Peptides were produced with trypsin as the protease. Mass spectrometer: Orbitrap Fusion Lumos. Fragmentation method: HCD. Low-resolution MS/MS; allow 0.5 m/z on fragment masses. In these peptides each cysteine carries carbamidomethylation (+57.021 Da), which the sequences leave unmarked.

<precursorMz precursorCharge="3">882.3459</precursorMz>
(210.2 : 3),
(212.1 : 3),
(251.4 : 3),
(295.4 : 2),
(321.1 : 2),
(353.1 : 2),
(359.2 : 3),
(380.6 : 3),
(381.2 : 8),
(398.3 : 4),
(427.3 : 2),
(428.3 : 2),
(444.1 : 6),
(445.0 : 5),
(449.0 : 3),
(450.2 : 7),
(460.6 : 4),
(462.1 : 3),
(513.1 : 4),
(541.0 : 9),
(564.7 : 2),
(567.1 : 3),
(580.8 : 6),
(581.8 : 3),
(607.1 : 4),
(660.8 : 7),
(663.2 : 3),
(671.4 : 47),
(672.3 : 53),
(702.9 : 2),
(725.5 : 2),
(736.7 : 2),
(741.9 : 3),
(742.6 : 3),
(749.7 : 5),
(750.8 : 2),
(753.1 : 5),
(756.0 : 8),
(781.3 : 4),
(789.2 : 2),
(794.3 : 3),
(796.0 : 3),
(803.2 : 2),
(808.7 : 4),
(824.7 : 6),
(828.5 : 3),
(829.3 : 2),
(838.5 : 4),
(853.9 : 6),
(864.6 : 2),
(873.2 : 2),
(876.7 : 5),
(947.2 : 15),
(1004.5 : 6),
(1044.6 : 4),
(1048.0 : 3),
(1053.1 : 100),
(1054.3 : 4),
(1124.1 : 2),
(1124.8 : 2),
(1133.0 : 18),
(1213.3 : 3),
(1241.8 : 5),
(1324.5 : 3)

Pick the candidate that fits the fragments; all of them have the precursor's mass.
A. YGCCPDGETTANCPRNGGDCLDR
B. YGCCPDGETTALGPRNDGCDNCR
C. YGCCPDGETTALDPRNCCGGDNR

Best fit: B
b and y ions that find a matching peak: 11 for A, 15 for B and 13 for C.

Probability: 0.99
Ions assigned: 1053.1 y19++, 1133.0 y20++, 947.2 y17++, 541.0 b4, 381.2 b3, 660.8 y11++, 853.9 y15++, 1004.5 y18++, 781.3 y6, 353.1 a3